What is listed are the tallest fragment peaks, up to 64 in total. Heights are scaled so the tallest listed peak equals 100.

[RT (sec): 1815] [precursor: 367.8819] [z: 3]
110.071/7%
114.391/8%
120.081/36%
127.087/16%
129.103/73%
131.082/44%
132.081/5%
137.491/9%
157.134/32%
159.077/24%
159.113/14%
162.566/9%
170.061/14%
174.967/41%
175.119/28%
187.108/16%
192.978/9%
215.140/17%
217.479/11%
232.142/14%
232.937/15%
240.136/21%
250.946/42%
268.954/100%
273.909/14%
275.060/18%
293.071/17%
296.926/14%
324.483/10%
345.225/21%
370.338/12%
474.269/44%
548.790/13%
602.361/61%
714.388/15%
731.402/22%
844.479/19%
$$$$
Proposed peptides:
* VSALEKEIGR (prob. 99%)
Mods: none | Molecular formula: C47H84N14O16 | Theoretical neutral mass: 1100.6190 Da | Residues the ladder does not order: V1-S2
Identified fragments: 175.119 is y(1), 232.142 is y(2), 345.225 is y(3), 474.269 is y(4), 602.361 is y(5), 731.402 is y(6), 844.479 is y(7), 187.108 is b(2), 714.388 is y(6)-NH3, 240.136 is b(3)-H2O, 159.113 is a(2)

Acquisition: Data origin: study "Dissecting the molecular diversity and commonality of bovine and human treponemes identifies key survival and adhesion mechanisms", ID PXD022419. Recorded for this sample: material: cell pellet. Enzyme used for proteolysis: trypsin. Data acquired on Q Exactive.